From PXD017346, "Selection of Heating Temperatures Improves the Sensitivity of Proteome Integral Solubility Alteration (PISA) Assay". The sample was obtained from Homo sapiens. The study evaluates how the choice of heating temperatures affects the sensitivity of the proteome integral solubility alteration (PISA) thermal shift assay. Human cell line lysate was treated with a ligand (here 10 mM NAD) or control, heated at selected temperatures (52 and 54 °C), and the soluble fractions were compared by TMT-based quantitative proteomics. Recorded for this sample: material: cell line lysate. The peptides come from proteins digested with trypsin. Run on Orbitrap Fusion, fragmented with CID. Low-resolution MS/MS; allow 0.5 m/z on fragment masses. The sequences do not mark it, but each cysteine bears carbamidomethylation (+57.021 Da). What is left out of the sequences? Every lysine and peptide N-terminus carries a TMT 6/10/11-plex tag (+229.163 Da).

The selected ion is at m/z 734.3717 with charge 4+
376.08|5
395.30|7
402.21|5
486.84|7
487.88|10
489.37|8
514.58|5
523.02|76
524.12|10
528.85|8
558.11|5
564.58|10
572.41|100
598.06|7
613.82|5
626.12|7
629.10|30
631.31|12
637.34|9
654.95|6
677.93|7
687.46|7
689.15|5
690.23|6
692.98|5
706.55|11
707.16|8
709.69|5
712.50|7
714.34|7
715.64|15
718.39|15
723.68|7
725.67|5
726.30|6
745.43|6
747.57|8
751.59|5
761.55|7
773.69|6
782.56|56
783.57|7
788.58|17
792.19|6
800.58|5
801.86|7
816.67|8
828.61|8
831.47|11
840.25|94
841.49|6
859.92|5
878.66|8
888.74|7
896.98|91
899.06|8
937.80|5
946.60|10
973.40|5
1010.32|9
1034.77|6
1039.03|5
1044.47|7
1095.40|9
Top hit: AEGSDVANAVLDGADCIMLSGET(-18.01)AK (prob. 0.35); AEGSDVANAVLDGADCIMLS(-18.01)GETAK (prob. 0.25); AEGSDVANAVLDGADCIMLSGE(-18.01)TAK (prob. 0.15); AEGSDVANAVLDGAD(-18.01)CIMLSGETAK (prob. 0.10)
Protein match: Pyruvate kinase PKM (PKM, P14618) | Position in protein: 343-367 | Protein's organism: Homo sapiens
Fragment assignments (top candidate): 572.41 -> b10^2 | 840.25 -> y14^2 | 523.02 -> b9^2 | 782.56 -> y13^2 | 629.10 -> b11^2 | 788.58 -> b6 | 718.39 -> y11^2 | 1010.32 -> b18^2 | 1044.47 -> b9 | 973.40 -> b8